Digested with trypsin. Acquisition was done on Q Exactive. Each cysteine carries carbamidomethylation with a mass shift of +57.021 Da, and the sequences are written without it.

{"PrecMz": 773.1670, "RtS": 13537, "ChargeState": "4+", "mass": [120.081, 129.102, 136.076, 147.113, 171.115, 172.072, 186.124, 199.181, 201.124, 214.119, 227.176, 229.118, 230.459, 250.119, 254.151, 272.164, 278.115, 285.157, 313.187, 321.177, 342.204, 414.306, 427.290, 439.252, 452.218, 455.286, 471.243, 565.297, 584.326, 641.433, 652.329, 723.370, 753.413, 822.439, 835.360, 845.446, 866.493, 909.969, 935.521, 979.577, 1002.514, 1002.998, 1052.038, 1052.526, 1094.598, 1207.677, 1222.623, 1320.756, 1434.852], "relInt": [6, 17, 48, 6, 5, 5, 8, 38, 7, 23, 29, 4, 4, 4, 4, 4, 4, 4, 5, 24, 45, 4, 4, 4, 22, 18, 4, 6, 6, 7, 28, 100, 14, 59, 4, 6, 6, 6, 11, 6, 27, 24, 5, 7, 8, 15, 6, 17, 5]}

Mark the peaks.
y1-H2O 129.102; imm(Y) 136.076; y1 147.113; int(GN) 172.072; int(GK) 186.124; a2 199.181; int(SL) 201.124; b2 227.176; int(LD) 229.118; int(NY-CO) 250.119; int(NY) 278.115; int(IGN) 285.157; y3 321.177; b3 342.204; a4 427.290; int(PDLI) 439.252; y4 452.218; b4 455.286; int(DILE) 471.243; y5 565.297; y6 652.329; y7 723.370; y8 822.439; y9 935.521; b9 979.577; b10 1094.598; b11 1207.677; b12 1320.756

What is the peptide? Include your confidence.
ILDILEGKPDLIIGNYTDGNLVASLMSSK
Confidence: 0.99

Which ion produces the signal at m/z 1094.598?
Assignment for m/z 1094.598: b10, i.e. the first 10 residues (ILDILEGKPD), charge 1+.

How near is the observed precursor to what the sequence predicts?
The error is +0.7 ppm, given a calculated m/z of 773.1664.

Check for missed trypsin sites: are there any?
None.

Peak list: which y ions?
y1, y3, y4, y5, y6, y7, y8 and y9.